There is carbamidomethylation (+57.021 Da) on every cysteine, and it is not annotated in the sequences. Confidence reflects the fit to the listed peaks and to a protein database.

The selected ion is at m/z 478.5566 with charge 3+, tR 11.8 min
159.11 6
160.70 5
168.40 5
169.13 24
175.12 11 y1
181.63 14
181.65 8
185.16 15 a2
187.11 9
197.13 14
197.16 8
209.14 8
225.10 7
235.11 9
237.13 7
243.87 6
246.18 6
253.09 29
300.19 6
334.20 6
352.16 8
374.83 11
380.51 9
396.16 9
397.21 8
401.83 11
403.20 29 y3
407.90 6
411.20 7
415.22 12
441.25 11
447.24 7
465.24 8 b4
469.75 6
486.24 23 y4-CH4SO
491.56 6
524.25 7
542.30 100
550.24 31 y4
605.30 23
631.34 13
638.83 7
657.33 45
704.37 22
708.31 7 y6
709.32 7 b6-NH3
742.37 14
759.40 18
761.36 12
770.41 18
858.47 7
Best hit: LVHDFNGTM(ox)NNR
Est. probability: 0.90
Modified residues: oxidation on M9; Elemental formula: C59H92N20O20S; Monoisotopic mass: 1432.6517 Da; Precursor error: -2.6 ppm; Matched intensity: 19%; Cleavages seen: 5 of 11; Species: Saccharomyces cerevisiae; Measured neutral mass: 1432.648 Da; Order taken from the database: L1-D4, F5-N6, G7-T8

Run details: The analysed material came from Saccharomyces cerevisiae. Sample details: strain: BY4741; material: isolated vacuoles; genotype: vps35 deletion; time: stationary phase. The enzyme used for digestion was trypsin. Data were collected with HCD fragmentation on Orbitrap Eclipse.